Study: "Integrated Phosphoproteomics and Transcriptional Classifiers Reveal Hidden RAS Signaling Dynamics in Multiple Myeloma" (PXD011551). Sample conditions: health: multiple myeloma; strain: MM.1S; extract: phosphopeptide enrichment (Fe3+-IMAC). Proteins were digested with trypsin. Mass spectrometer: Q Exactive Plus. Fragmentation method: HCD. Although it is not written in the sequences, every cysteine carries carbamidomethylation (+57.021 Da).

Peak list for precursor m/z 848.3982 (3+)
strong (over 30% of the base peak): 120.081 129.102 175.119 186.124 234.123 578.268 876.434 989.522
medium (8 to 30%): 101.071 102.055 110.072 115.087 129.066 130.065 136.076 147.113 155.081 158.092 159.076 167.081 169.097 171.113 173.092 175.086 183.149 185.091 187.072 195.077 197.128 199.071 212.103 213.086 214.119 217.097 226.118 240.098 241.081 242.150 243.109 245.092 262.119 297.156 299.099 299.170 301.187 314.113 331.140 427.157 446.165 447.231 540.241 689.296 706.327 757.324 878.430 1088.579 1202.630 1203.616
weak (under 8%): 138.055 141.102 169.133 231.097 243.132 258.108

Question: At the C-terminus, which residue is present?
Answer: Arginine, symbol R.

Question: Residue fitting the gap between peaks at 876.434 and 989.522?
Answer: The gap equals 113.088 and corresponds to leucine or isoleucine (L/I), which has a residue mass of 113.084.

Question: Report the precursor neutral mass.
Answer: 2542.173 Da, i.e. (m/z − 1.00728) × 3.

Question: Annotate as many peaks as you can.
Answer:
175.119,y1 +R
447.231,y4 +GTN
578.268,y5 +M
706.327,y6 +Q
876.434,y8 +GL
989.522,y9 +I
1088.579,y10 +V
1202.630,y11 +N
262.119,b2 +NF
158.092,y1-NH3
689.296,y6-NH3
245.092,b2-NH3
331.140,b3-H3PO4
446.165,b4-H3PO4
234.123,a2
159.076,GT internal
171.113,IG internal
186.124,GK internal
187.072,EG internal
214.119,NV internal
240.098,QE-H2O internal
242.150,QL internal
243.109,NQ internal
258.108,QE internal
299.170,GLQ internal
101.071,imm Q
102.055,imm E
120.081,imm F

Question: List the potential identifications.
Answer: NFS[+79.9663]DNQLQEGKNVIGLQMGTNR (secure)

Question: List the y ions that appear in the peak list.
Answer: y1, y4, y5, y6, y8, y9, y10 and y11.

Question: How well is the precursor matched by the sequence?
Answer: With a calculated m/z of 848.3951, the error comes to +3.6 ppm.